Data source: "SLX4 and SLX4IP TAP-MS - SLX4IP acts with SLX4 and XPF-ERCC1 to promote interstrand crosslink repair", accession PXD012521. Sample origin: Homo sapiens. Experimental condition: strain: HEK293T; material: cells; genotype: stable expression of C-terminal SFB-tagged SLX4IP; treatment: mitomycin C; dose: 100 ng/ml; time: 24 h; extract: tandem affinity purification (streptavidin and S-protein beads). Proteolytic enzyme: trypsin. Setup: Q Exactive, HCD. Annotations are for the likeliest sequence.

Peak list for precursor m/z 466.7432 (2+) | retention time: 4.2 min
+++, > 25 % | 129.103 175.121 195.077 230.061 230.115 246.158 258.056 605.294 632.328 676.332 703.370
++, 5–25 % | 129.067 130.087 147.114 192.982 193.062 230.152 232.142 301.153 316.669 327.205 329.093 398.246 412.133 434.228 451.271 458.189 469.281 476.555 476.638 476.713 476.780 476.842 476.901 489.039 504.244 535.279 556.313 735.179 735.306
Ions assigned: {"434.228": "y4+", "535.279": "y5+", "632.328": "y6+", "316.669": "y6++", "703.370": "y7+", "230.115": "b2+", "301.153": "b3+", "327.205": "int PTK", "398.246": "int APTK"}
Peptide matches: {"TQAPTKASE": "almost certain, 99%"}
Modified residues: none | Molecular formula: C38H65N11O16 | Precursor mass error: +11.5 ppm | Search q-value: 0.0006 | Source protein: Large ribosomal subunit protein eL29 (RPL29, P47914) | Protein positions: 151-159 | Protein's organism: Homo sapiens | Precursor neutral mass: 931.472 Da | Order taken from the database: T1-Q2, K6-E9